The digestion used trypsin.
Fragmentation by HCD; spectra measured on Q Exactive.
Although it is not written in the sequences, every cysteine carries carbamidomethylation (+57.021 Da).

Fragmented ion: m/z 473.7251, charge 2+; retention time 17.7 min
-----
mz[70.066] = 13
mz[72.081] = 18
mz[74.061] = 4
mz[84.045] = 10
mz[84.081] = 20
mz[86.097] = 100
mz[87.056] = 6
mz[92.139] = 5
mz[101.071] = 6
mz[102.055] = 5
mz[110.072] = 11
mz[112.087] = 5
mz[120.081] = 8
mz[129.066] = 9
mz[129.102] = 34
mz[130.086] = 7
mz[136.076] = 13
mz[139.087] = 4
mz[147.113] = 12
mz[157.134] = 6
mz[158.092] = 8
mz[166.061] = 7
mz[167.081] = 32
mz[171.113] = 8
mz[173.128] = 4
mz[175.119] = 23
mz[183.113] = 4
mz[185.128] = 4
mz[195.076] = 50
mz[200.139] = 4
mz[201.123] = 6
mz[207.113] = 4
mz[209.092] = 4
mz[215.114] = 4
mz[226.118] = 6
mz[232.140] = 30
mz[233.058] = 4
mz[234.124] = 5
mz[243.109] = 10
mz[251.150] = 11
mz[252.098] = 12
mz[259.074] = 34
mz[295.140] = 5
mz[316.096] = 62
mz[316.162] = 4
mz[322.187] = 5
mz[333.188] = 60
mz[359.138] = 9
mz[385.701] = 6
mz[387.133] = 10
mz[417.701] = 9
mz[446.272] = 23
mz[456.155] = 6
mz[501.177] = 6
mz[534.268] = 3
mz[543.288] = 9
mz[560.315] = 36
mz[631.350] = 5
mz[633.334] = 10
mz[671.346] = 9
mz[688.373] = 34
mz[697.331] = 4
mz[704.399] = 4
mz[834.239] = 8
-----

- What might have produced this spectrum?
  (-17.03)-QM(+15.99)GANITGR
Posterior probability: 0.99

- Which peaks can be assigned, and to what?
    175.12 y1
  232.14 y2
  333.19 y3
  446.27 y4
  560.32 y5
  631.35 y6
  688.37 y7
  259.07 b2
  316.10 b3
  387.13 b4
  501.18 b5
  158.09 y1-NH3
  215.11 y2-NH3
  316.16 y3-NH3
  543.29 y5-NH3
  671.35 y7-NH3
  195.08 b2-CH4SO
  252.10 b3-CH4SO
  84.05 a1
  359.14 a4
  129.07 internal-GA
  243.11 internal-GAN
  74.06 imm(T)
  86.10 imm(L/I)
  87.06 imm(N)
  101.07 imm(Q)
  112.09 imm(R-NH3)

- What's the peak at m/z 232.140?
  At m/z 232.140 the ion is y2, which denotes the last 2 residues (GR), charge 1+.

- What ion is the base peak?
  mz=86.097; ion=imm(L/I); description=the immonium ion of leucine or isoleucine